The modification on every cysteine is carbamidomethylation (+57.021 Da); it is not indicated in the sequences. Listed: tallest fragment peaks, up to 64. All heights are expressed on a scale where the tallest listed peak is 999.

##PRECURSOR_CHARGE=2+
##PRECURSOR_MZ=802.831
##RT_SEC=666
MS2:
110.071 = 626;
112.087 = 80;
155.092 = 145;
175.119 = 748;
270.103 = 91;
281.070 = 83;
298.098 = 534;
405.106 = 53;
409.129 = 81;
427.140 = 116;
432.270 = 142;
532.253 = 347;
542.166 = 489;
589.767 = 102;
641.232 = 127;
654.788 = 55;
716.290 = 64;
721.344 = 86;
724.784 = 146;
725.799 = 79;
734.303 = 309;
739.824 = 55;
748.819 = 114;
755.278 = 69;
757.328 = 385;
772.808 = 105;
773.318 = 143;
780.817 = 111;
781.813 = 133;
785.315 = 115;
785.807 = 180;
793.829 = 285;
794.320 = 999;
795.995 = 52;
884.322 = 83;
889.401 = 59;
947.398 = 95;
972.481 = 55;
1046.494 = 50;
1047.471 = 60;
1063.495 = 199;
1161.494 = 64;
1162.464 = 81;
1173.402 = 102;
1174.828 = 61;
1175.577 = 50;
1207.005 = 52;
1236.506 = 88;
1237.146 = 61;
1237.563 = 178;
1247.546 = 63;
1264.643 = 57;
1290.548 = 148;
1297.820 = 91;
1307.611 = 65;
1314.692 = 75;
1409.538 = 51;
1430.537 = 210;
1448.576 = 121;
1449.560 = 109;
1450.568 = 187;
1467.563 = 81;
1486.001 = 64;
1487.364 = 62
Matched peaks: 175.119 = y1; 432.270 = y3; 721.344 = y5; 1063.495 = y8; 532.253 = y8++; 589.767 = y9++; 734.303 = y11++; 298.098 = b2; 427.140 = b3; 542.166 = b4; 641.232 = b5; 755.278 = b6; 884.322 = b7; 1173.402 = b9; 1430.537 = b11; 947.398 = y7-NH3; 1161.494 = y9-NH3; 1290.548 = y10-NH3; 1450.568 = y11-NH3; 409.129 = b3-H2O; 270.103 = a2; 793.829 = precursor-H2O++; 794.320 = precursor-NH3++; 405.106 = int(CED); 110.071 = immonium H; 112.087 = immonium R-NH3
Rank 1: HCEDVNECETRR
ID confidence: 99%
Other contenders: none close
Mods: only the fixed ones | Intensity explained: 64% | Backbone bonds with an ion: 9 of 11 | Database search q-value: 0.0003 | Source protein: Fibulin-2 (Fbln2, P37889) | Position in protein: 977-988 | Protein's organism: Mus musculus | Neutral mass: 1603.647 Da

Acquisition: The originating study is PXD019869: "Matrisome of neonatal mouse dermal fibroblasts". The biological material was derived from Mus musculus. Experimental condition: material: extracellular matrix deposited by neonatal dermal fibroblasts; genotype: wild type; extract: decellularized matrix, urea solubilized, deglycosylated, Lys-C/trypsin digest. Enzyme used for proteolysis: trypsin. The peptides were measured on LTQ Orbitrap Velos.